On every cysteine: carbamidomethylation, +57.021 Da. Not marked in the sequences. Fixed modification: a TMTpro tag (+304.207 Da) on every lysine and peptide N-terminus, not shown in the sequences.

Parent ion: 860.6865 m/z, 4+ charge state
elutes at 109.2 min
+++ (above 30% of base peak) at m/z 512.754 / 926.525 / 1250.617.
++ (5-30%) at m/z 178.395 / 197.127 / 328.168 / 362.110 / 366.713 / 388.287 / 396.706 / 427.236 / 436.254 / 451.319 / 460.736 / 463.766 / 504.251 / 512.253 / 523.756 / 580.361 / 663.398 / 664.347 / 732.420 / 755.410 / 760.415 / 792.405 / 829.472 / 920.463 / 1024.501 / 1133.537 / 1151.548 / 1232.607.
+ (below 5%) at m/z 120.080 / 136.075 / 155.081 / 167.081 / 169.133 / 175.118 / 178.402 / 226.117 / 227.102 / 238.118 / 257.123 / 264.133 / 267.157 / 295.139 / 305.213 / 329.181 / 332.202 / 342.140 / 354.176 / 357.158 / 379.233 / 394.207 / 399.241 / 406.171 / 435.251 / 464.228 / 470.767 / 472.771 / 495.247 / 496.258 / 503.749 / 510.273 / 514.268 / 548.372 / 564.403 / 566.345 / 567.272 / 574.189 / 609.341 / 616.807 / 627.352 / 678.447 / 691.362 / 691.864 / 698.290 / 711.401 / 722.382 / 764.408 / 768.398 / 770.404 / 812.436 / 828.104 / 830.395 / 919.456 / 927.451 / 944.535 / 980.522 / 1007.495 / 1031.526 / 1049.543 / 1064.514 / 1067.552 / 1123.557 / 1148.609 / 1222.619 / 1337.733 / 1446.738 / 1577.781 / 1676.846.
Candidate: MPMQQSGSVPVMVSLQGPASVPPS[+79.9663]PDK
How sure: very strong
Mods: phosphorylation on S24 | Theoretical neutral mass: 3438.7248 Da | Precursor mass error: -2.3 ppm | Explained intensity: 70% | Backbone bonds with an ion: 17 of 26 | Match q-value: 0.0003 | Protein match: Nuclear receptor coactivator 6 (NCOA6, Q14686) | Protein positions: 1068-1094 | Protein's organism: Homo sapiens | Order not fixed by the main ion series: P2-M3, P10-V11, S14-V21
Peaks accounted for:
mz,ion
155.081,int GP
169.133,int VP-CO
197.127,int VP
226.117,int GPA
257.123,int QQ
305.213,intact tag
328.168,int PVM
329.181,int SLQ
332.202,y3^2
354.176,int QGPA
357.158,int PMQ
362.110,int PPS[+79.9663]
366.713,y4-H3PO4^2
427.236,int VPVM
436.254,b1
451.319,y1
463.766,y6-H3PO4^2
464.228,y5^2
503.749,y6-H2O^2
512.754,y6^2
514.268,int PVMVS
566.345,y2
574.189,int PPS[+79.9663]PD
627.352,int PVMVSL
663.398,y3
664.347,b3
732.420,y4-H3PO4
764.408,a4
792.405,b4
829.472,y5-H3PO4
830.395,y4
920.463,b5
926.525,y6-H3PO4
927.451,y5
1007.495,b6
1024.501,y6
1064.514,b7
1123.557,a8
1133.537,b8-H2O
1151.548,b8
1222.619,a9
1232.607,b9-H2O
1250.617,b9
1337.733,y11-H3PO4
1446.738,b11
1577.781,b12
1676.846,b13

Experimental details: The sample under study is from Homo sapiens. Sample conditions: extract: phosphopeptide enrichment (Fe-NTA). Protease for the digest: trypsin. Fragmentation was carried out by HCD, with Orbitrap Fusion Lumos as the instrument.